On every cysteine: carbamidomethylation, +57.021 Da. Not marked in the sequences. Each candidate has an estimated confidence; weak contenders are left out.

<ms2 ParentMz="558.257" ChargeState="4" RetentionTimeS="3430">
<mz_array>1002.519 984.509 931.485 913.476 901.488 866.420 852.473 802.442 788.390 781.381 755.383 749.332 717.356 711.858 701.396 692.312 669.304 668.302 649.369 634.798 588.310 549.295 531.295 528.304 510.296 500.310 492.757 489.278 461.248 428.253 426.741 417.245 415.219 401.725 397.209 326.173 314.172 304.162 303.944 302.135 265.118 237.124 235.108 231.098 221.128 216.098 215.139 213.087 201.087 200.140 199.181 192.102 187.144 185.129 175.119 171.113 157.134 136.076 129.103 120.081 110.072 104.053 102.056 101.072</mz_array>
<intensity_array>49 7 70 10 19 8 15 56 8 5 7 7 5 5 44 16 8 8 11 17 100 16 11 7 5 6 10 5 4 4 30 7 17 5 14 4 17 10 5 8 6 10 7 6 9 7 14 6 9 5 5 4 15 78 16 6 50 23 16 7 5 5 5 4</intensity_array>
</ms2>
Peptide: AKIDMSSNN(deam)GCMRDPTLYR (prob. 90%)
Modifications: deamidation on N9 | Share of listed intensity explained: 11% | Cleavages seen: 7 of 18 | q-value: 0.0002 | Protein: Bifunctional glutamate/proline--tRNA ligase (Eprs1, Q8CGC7) | Location: 340-358 | Protein's organism: Mus musculus | Observed mass: 2228.999 Da | Order not fixed by the main ion series: A1-K2, I3-D4, M5-S7, G10-D14, P15-Y18
Identified fragments: Imm-M = 104.053; Imm-Y = 136.076; y1 = 175.119; b2 = 200.140; b4 = 428.253; y10^2 = 634.798; y5 = 649.369; y11^2 = 692.312; y12^2 = 749.332

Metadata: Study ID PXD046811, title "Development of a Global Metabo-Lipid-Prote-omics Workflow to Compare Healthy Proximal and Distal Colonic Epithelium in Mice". The sample was prepared from Mus musculus. Sample details: genotype: wild type; health: healthy. Protein cleavage by trypsin. MS/MS on Q Exactive HF-X, fragmentation by HCD.